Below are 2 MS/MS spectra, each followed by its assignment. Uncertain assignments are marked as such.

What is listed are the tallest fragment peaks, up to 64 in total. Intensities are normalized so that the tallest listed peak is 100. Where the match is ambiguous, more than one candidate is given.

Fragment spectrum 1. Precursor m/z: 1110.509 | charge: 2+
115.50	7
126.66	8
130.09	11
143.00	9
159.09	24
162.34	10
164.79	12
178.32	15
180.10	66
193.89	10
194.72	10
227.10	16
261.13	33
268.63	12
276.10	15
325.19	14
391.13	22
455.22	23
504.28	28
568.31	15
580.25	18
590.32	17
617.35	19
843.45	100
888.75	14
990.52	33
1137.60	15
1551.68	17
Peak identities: 130.09 is y1-NH3, 227.10 is int PE, 261.13 is b2, 276.10 is int M[+15.9949]Q, 391.13 is int M[+15.9949]QD, 455.22 is int PEID, 504.28 is y4, 568.31 is int PEIDL, 617.35 is y5, 843.45 is y7, 990.52 is y8, 1137.60 is y9
Potential peptides:
#1 IM[+15.9949]QDFESDTFFPEIDLEK | 90%
Calculated monoisotopic mass: 2218.9980 Da | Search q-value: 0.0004

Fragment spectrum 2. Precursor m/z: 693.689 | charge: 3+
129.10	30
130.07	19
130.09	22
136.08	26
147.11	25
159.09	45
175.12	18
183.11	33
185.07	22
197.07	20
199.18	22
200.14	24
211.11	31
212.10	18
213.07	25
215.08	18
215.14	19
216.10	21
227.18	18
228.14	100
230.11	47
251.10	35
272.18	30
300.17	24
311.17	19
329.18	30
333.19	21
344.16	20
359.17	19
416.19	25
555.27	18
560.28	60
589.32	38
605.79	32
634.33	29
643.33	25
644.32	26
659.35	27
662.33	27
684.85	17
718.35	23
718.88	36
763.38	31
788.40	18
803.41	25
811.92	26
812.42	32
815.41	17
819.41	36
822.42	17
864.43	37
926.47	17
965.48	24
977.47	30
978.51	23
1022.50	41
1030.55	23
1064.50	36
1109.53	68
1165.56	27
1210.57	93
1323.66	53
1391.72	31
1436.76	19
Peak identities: 175.12 is y1, 272.18 is y2, 643.33 is y6, 1109.53 is b12, 1210.57 is b13, 1323.66 is b14, 1436.76 is b15
Potential peptides:
#1 [-17.0265]-QSLAQAAAQEAGTLLDAGQPR | 45%
#2 anything else | 55%

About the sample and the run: The enzyme used for digestion was trypsin. The measurements used Orbitrap Fusion Lumos as the mass spectrometer and HCD for fragmentation.